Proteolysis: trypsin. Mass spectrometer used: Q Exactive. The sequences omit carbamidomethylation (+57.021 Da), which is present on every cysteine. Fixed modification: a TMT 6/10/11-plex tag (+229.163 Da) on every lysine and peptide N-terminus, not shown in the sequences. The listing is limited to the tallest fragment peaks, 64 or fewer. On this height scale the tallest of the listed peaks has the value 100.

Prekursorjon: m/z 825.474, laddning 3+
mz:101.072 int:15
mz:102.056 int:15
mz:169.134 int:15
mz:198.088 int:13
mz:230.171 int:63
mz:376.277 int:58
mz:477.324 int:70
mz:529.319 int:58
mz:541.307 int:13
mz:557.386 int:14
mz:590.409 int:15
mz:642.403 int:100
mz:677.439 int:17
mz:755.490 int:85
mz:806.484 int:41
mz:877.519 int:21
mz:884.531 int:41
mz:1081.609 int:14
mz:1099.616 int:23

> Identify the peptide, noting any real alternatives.
1. IADLLEQSVLSQAAESLTK, probability 0.99

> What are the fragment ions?
| m/z | ion |
|---|---|
| 376.277 | y1 |
| 477.324 | y2 |
| 590.409 | y3 |
| 677.439 | y4 |
| 806.484 | y5 |
| 877.519 | y6 |
| 529.319 | b3 |
| 642.403 | b4 |
| 755.490 | b5 |
| 884.531 | b6 |
| 1099.616 | b8 |
| 1081.609 | b8-H2O |
| 101.072 | immonium Q |
| 102.056 | immonium E |
| 230.171 | tag ion |